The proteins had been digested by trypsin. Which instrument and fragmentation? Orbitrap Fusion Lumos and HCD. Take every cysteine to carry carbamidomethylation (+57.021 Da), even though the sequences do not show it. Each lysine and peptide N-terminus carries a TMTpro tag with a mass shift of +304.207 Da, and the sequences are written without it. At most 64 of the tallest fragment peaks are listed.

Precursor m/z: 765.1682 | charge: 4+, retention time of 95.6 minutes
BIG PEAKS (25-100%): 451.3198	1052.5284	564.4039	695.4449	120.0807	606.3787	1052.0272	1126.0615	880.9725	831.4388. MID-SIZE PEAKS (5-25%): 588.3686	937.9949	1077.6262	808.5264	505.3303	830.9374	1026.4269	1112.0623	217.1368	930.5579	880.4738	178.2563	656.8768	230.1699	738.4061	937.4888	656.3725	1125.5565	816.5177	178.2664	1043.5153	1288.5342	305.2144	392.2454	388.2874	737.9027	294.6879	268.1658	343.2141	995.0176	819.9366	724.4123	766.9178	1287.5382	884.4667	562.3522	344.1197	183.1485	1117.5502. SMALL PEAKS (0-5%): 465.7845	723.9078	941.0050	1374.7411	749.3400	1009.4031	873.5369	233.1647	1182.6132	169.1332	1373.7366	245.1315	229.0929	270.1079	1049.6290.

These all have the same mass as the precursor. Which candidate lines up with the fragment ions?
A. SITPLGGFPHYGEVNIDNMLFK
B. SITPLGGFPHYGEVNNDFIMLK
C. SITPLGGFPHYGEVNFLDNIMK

SITPLGGFPHYGEVNNDFIMLK, listed as B. Matched b and y fragment ions: 13 for A, 18 for B and 14 for C.

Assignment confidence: 0.99
Ion assignments:
m/z 120.0807: imm F
m/z 217.1368: int. IM-CO
m/z 229.0929: int. NN
m/z 245.1315: int. IM
m/z 268.1658: int. PLG
m/z 305.2144: tag ion
m/z 344.1197: int. NND
m/z 392.2454: b1
m/z 451.3198: y1
m/z 505.3303: b2
m/z 564.4039: y2
m/z 588.3686: b3-H2O
m/z 606.3787: b3
m/z 656.3725: b10++
m/z 656.8768: b10++ iso1
m/z 695.4449: y3
m/z 737.9027: b11++
m/z 738.4061: b11++ iso1
m/z 808.5264: y4
m/z 816.5177: b5
m/z 830.9374: b13++
m/z 831.4388: b13++ iso1
m/z 873.5369: b6
m/z 880.4738: b14++
m/z 880.9725: b14++ iso1
m/z 930.5579: b7
m/z 937.4888: b15++
m/z 937.9949: b15++ iso1
m/z 1043.5153: b17-NH3++
m/z 1049.6290: a8
m/z 1052.0272: b17++
m/z 1077.6262: b8
m/z 1125.5565: b18++